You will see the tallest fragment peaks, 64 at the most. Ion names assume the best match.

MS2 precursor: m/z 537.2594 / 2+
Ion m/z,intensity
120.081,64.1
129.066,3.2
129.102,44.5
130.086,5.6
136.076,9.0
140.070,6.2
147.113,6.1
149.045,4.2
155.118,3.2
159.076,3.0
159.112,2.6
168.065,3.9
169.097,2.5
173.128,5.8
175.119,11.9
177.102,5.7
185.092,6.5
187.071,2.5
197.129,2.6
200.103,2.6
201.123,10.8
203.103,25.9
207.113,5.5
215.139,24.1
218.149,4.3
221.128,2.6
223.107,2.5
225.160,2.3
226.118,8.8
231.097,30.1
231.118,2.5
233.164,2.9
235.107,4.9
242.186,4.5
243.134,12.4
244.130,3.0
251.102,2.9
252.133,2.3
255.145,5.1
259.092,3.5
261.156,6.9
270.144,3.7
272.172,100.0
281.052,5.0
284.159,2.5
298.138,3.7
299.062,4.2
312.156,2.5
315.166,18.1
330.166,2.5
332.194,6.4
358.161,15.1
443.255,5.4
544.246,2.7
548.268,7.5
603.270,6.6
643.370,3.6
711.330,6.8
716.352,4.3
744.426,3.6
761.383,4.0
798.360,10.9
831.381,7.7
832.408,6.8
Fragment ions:
175.119: y1
272.172: y2
603.270: y5
716.352: y6
831.381: y7
243.134: b2
358.161: b3
255.145: y2-NH3
215.139: a2
330.166: a3
Candidates, best first: {"LEDISEDPR": "almost certain, 98%"}
Modified residues: none; Formula: C44H72N12O19; Explained intensity: 32%; Bond coverage: 5 of 8; From protein: Sodium/glucose cotransporter 2 (Slc5a2, Q923I7); Measured neutral mass: 1072.504 Da

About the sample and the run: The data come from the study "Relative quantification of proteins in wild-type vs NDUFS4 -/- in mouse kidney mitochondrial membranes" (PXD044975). The sample was prepared from Mus musculus. The sample: material: kidney mitochondrial membranes; genotype: wild type; health: healthy; time: age 4-5 weeks. Protease used: trypsin. Acquisition details: instrument Q Exactive HF, fragmentation HCD.